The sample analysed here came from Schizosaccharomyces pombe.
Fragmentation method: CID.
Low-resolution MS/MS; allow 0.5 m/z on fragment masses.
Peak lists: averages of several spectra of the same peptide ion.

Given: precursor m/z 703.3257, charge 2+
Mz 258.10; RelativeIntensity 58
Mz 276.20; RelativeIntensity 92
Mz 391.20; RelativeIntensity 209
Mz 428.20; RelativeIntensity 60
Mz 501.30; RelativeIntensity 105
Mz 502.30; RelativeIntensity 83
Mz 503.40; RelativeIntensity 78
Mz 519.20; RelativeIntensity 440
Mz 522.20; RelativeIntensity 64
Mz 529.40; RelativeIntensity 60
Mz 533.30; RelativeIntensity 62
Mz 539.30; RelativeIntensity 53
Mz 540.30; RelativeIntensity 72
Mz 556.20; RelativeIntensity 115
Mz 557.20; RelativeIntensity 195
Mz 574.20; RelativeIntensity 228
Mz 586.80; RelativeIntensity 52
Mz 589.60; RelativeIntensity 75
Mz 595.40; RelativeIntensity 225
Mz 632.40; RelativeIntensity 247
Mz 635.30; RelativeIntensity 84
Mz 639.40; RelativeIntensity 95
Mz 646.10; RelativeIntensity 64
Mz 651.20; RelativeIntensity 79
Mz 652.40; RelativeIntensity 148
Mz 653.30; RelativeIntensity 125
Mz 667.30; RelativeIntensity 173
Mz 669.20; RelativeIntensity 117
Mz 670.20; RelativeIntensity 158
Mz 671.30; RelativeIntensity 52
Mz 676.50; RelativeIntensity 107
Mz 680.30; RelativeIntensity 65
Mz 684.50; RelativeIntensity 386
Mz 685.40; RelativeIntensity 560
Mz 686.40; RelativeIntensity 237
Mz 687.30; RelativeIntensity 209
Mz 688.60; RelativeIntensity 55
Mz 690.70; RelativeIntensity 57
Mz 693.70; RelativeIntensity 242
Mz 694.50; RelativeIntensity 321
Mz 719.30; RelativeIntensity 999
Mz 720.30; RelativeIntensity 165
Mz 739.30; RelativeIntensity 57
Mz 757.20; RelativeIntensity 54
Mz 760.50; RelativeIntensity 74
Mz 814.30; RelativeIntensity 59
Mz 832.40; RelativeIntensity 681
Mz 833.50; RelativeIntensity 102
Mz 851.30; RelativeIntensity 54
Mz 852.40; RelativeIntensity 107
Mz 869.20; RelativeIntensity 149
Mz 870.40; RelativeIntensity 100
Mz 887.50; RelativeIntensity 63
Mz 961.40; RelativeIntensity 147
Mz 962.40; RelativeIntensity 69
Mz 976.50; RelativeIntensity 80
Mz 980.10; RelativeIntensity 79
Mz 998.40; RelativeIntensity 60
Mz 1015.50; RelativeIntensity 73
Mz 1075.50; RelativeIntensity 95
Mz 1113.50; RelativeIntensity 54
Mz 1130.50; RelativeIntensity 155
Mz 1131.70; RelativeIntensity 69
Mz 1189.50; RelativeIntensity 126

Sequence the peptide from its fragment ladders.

A neutral mass of 1404.637 Da follows from the precursor at m/z 703.3257 with charge 2+.

y series | from C-terminus | start H2O + H+ (19.018):
y2 276.20: +257.18 = a gap consistent with A + W, or E + K/Q, or R + T
y3 391.20: +115.00 = D
y4 519.20: +128.00 = K/Q
y5 632.40: +113.20 = L/I
y6 719.30: +86.90 = S
y7 832.40: +113.10 = L/I
y8 961.40: +129.00 = E
y9 1075.50: +114.10 = N
y10 1189.50: +114.00 = N
MH+ exceeds the last y ion by 216.14, corresponding to a gap consistent with C + L/I, or D + T, or E + S

Start at 1.007 (a proton) and follow the b series from the N-terminus:
b? 574.20: +573.19 = a gap (residues unknown)
b? 687.30: +113.10 = L/I
b? 887.50: +200.20 = a gap consistent with A + E, or C + P, or L/I + S, or T + V
b? 1015.50: +128.00 = K/Q
b? 1130.50: +115.00 = D
From the last b ion to the whole peptide (MH+, less water): 257.13 = a gap consistent with A + W, or E + K/Q, or R + T

The steps fix <gap 216.14>NNELSL(K/Q)D<gap 257.18>, where a mass stands for residues that they leave open. L = Leu or Ile.

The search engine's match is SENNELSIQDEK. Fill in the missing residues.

216.14 = SE (calculated 216.075)
257.18 = EK (calculated 257.138)
Calculated mass 1404.637 Da; observed 1404.637 Da.

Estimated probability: 0.99
Peak annotations:
276.20: y_2+
391.20: y_3+
519.20: y_4+
632.40: y_5+
719.30: y_6+
832.40: y_7+
961.40: y_8+
1075.50: y_9+
1189.50: y_10+
595.40: y_10++
574.20: b_5+
687.30: b_6+
887.50: b_8+
1015.50: b_9+
1130.50: b_10+
258.10: y_2-H2O+
501.30: y_4-H2O+
428.20: b_4-NH3+
556.20: b_5-H2O+
557.20: b_5-NH3+
669.20: b_6-H2O+
670.20: b_6-NH3+
757.20: b_7-NH3+
998.40: b_9-NH3+
1113.50: b_10-NH3+
694.50: precursor-H2O++
671.30: b_6-NH3+ isotope
720.30: y_6+ isotope
833.50: y_7+ isotope
962.40: y_8+ isotope
1131.70: b_10+ isotope